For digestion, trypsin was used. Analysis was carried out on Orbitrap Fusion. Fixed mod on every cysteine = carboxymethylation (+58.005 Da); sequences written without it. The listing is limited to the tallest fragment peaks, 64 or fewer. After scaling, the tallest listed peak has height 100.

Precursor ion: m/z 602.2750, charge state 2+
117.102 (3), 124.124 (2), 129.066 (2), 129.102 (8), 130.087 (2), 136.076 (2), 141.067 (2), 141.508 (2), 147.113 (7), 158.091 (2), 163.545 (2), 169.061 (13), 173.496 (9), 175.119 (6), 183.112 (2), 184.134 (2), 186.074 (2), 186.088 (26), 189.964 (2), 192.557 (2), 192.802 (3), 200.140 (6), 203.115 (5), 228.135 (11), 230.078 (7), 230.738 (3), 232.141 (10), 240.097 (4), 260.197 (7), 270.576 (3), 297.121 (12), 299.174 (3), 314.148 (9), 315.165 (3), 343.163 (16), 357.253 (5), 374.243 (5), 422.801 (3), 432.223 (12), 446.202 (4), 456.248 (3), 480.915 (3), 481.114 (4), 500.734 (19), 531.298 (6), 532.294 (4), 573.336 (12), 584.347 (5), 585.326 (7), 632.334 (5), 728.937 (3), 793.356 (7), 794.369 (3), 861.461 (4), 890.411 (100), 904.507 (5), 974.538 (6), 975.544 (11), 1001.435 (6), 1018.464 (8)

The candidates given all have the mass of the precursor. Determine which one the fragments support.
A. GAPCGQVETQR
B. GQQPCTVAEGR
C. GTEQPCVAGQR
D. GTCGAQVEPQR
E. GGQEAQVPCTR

GQQPCTVAEGR, listed as B. For the b and y ions, the match counts are 3 for A, 10 for B, 1 for C, 1 for D and 1 for E.

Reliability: 99%
Assignments: y8 (890.411), b2 (186.088), y9-H2O^2 (500.734), b2-NH3 (169.061), b3-NH3 (297.121), y4 (432.223), y2 (232.141), b3 (314.148), y9 (1018.464), y7 (793.356), y5 (531.298), y9-NH3 (1001.435), y1 (175.119), y6 (632.334), a2 (158.091)